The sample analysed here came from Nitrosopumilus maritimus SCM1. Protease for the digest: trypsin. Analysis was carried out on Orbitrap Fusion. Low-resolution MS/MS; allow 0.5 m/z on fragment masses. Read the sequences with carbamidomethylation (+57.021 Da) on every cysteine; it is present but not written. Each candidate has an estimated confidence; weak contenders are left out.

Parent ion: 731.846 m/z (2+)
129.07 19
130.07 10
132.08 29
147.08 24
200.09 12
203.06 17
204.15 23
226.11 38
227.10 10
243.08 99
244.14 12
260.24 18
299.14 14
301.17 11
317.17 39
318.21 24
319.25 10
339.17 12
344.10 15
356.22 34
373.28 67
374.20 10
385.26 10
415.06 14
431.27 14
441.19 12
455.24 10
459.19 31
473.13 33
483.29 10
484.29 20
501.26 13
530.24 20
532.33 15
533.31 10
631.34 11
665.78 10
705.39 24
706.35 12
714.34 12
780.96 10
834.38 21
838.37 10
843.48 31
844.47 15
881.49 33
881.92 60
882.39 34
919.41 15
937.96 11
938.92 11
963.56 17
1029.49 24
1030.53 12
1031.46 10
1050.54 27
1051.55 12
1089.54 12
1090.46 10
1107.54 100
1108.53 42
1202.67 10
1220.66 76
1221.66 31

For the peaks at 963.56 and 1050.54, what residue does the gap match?
The gap comes to 86.98. The residue that fits is serine (S), residue mass 87.03.

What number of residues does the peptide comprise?
13 amino acid residues.

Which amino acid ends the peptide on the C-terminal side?
Lysine, written K.

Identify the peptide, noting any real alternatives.
  NQLGSEEGFQPEK, 99%

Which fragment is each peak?
147.08 [y1 +K], 373.28 [y3 +PE], 501.26 [y4 +Q], 705.39 [y6 +GF], 834.38 [y7 +E], 963.56 [y8 +E], 1050.54 [y9 +S], 1107.54 [y10 +G], 1220.66 [y11 +L], 243.08 [b2 +NQ], 356.22 [b3 +L], 129.07 [y1-H2O], 484.29 [y4-NH3], 631.34 [y5-NH3], 1089.54 [y10-H2O], 226.11 [b2-NH3], 339.17 [b3-NH3], 385.26 [a4], 483.29 [b5-NH3 or y4-H2O], 374.20 [y3 13C], 706.35 [y6 13C], 1051.55 [y9 13C], 1108.53 [y10 13C], 1221.66 [y11 13C]

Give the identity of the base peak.
For m/z 1107.54, the assignment is y10: the last 10 residues (GSEEGFQPEK), charge 1+.

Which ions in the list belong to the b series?
b2 and b3.

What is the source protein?
Redoxin domain protein (Nmar_0817, A9A5K2), residues 239 to 251.

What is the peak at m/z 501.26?
The peak at m/z 501.26 comes from y4, that is, the last 4 residues (QPEK), charge 1+.